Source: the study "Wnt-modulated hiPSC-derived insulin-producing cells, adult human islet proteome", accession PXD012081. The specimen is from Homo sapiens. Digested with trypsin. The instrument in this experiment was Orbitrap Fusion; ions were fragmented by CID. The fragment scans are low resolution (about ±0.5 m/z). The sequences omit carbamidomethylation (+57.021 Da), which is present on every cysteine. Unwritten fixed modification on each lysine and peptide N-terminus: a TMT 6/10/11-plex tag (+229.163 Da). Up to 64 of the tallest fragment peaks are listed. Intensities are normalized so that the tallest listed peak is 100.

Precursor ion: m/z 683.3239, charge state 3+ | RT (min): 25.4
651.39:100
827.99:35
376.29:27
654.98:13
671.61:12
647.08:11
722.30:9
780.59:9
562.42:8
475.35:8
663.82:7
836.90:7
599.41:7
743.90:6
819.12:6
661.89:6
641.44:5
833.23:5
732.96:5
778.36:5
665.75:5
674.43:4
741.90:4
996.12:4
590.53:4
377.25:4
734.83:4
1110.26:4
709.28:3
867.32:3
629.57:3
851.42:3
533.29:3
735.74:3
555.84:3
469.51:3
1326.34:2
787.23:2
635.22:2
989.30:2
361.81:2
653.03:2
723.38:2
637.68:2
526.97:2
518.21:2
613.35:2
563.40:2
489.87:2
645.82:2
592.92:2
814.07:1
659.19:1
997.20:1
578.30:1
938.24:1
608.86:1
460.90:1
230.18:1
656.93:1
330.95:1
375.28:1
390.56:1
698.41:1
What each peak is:
376.29	y1
475.35	y2
562.42	y3
722.30	y4
851.42	y5
709.28	b4
780.59	b5
867.32	b6
555.84	b8++
599.41	b9++
663.82	b10++
743.90	b11++
787.23	b12++
836.90	b13++
654.98	b10-H2O++
734.83	b11-H2O++
778.36	b12-H2O++
827.99	b13-H2O++
377.25	y1 isotope
563.40	y3 isotope
723.38	y4 isotope
Interpretation: CTSMASENSECSVK
Reliability: 0.99
Mods: only the fixed ones
Precursor error: +3.5 ppm
Share of listed intensity explained: 42%
Backbone bonds with an ion: 9 of 13
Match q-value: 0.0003
Species: Homo sapiens
Precursor neutral mass: 2046.950 Da
Stretches of unproven order: C1-M4, E7-N8